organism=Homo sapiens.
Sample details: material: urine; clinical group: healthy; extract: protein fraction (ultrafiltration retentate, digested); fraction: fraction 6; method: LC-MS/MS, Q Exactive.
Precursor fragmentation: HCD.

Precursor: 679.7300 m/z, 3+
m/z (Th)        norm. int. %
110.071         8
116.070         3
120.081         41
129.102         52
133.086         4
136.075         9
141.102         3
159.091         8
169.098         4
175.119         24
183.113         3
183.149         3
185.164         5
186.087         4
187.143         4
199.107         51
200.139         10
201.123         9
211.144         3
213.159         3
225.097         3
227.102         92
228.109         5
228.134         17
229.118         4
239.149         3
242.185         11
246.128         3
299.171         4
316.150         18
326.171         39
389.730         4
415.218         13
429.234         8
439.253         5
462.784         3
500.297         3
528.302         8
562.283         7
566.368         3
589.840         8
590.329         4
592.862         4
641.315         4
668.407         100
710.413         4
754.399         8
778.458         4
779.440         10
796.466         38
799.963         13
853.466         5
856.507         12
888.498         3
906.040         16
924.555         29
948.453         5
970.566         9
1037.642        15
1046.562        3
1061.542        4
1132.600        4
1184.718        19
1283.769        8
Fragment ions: y6 at 668.41 | b2 at 227.10 | a2 at 199.11 | imm. F at 120.08 | b3 at 326.17 | y7 at 796.47 | y8 at 924.56 | y1 at 175.12 | y10 at 1184.72 | int ISD at 316.15 | y16^2 at 906.04 | y9 at 1037.64 | int VISD at 415.22 | y14^2 at 799.96 | y15^2 at 856.51 | int LK at 242.19 | y7-17 at 779.44 | y17^2 at 970.57 | int IS at 201.12 | b7 at 754.40 | y11 at 1283.77 | int EVIS at 429.23 | b4 at 439.25 | int VI-28 at 185.16 | b8 at 853.47 | y7-18 at 778.46 | b6 at 641.32 | int EV at 229.12 | y10^2 at 592.86 | y7-18^2 at 389.73 | int PL-28 at 183.15 | int PL at 211.14 | int VI at 213.16 | y8^2 at 462.78 | int IS-18 at 183.11
Ranking:
1. PEVISDLVFLKQPSPLVR	high
Molecular formula: C95H157N23O26
Theoretical neutral mass: 2036.1670 Da
Share of listed intensity explained: 76%
Cleavages seen: 12 of 17
Source protein: Neogenin (NEO1, Q92859)
Location: 243-260
Organism: Homo sapiens
Precursor neutral mass: 2036.168 Da
Residues the ladder does not order: S5-D6, P13-V17